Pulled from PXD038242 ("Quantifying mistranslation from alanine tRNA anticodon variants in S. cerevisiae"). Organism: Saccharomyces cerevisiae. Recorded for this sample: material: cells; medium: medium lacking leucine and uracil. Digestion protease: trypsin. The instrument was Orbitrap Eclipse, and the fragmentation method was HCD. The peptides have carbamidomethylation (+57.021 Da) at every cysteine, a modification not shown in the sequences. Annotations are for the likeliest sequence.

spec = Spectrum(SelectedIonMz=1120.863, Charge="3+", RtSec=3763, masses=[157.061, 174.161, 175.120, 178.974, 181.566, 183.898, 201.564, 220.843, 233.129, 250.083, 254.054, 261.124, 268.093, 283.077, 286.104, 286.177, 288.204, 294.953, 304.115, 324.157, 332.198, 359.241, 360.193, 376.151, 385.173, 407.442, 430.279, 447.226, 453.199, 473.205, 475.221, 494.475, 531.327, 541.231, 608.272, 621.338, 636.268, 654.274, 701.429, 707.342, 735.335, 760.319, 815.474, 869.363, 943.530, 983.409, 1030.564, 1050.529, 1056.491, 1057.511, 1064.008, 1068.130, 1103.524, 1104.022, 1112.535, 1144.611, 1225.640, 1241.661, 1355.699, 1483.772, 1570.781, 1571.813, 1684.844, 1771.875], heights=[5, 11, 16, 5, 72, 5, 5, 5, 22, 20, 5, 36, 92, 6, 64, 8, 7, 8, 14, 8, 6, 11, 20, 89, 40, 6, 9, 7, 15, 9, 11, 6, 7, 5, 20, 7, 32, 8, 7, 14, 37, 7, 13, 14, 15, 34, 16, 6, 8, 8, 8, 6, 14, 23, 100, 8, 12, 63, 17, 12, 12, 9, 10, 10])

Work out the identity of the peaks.
y1 = 175.120 | y2 = 288.204 | y3 = 359.241 | y4 = 430.279 | y5 = 531.327 | y6 = 701.429 | y7 = 815.474 | y8 = 943.530 | y9 = 1030.564 | y10 = 1144.611 | y11 = 1241.661 | y11^2 = 621.338 | y12 = 1355.699 | y14 = 1483.772 | y15 = 1570.781 | y16 = 1684.844 | y17 = 1771.875 | y20^2 = 1064.008 | y21^2 = 1112.535 | b3 = 304.115 | y21-H2O^2 = 1103.524 | y21-NH3^2 = 1104.022 | b3-H2O = 286.104 | b4-H2O = 385.173 | b7-H2O = 760.319 | int PY-CO = 233.129 | int PY = 261.124 | int PPE = 324.157 | int VPY = 360.193 | int PYD = 376.151 | int SVPY = 447.226 | int PPEE = 453.199 | int PYDP = 473.205 | int VPYD = 475.221 | int PYDPY = 636.268 | int PPEESN = 654.274 | int PYDPYV = 735.335

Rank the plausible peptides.
1. [Acetyl]-SSSVPYDPYVPPEESNSGANPNSQNK[Acetyl]TAALR, probability 0.99

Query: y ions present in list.
y1, y2, y3, y4, y5, y6, y7, y8, y9, y10, y11, y12, y14, y15, y16, y17, y20 and y21.

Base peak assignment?
The ion at m/z 1112.535 is y21^2, corresponding to the last 21 residues (PPEESNSGANPNSQNKTAALR), charge 2+.